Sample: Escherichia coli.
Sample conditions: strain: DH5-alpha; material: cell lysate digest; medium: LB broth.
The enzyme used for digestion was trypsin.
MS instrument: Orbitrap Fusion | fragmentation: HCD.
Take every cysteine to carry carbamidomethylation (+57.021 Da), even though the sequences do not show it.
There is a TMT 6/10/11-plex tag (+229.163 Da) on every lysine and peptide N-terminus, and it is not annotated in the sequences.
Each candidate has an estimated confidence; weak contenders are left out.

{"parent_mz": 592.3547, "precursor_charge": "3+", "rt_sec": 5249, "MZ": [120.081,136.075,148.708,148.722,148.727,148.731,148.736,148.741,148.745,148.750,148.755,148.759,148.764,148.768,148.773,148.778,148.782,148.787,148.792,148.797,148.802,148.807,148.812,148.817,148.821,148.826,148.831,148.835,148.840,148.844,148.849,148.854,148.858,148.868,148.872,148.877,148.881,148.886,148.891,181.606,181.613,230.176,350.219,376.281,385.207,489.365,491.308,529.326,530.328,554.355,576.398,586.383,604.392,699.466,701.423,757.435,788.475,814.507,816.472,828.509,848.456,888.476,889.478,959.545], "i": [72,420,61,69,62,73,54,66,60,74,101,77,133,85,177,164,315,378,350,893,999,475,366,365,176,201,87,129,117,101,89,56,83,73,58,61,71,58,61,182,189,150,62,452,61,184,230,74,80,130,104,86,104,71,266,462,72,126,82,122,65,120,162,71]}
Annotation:
- y1, 376.281
- y2, 491.308
- y3, 604.392
- y5, 848.456
- b3, 554.355
- b4, 701.423
- b5, 814.507
- y3-H2O, 586.383
- F immonium, 120.081
Match: NPLFLLDEIDK
Match confidence: 0.90
Theoretical neutral mass: 1774.0282 Da
Intensity explained: 14%
Bonds covered: 7 of 10
Measured neutral mass: 1774.042 Da
Order taken from the database: N1-L3, D7-E8